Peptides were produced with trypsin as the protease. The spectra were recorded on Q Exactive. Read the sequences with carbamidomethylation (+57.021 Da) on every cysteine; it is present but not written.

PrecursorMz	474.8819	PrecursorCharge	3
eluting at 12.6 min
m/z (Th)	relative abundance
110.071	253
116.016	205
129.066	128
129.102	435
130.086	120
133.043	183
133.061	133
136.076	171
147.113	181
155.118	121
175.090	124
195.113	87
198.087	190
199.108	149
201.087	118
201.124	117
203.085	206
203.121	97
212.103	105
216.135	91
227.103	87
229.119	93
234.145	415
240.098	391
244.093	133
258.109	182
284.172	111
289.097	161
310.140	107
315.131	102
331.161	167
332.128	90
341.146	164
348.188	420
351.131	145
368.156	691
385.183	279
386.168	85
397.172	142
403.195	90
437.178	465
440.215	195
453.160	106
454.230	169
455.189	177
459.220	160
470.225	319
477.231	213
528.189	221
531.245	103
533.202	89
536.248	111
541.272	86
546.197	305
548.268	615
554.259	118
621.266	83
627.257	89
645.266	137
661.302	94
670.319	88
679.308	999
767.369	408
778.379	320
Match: EQQCVVMAENSK (confidence 99%)
Mods: only the fixed ones
Elemental formula: C56H95N17O22S2
Precursor error: -2.8 ppm
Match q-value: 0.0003
Observed mass: 1421.624 Da
Labelled peaks:
ion	m/z
y1	147.113
y2	234.145
y3	348.188
y4	477.231
y5	548.268
y6	679.308
y7	778.379
b2	258.109
b3	386.168
b4	546.197
b5	645.266
y1-H2O	129.102
y1-NH3	130.086
y2-H2O	216.135
y3-NH3	331.161
y4-H2O	459.220
y5-NH3	531.245
y6-H2O	661.302
b2-H2O	240.098
b3-H2O	368.156
b4-H2O	528.189
b5-H2O	627.257
internal MA-CO	175.090
internal AE	201.087
internal MA	203.085
internal EN	244.093
internal QC	289.097
internal AEN	315.131
internal MAE	332.128
imm(C(cam))	133.043
Probably co-isolated: LPENVTPEEQHK (3+, m/z 474.24): y2 284.172, b4 454.230, y4 541.272, y5 670.319, y6 767.369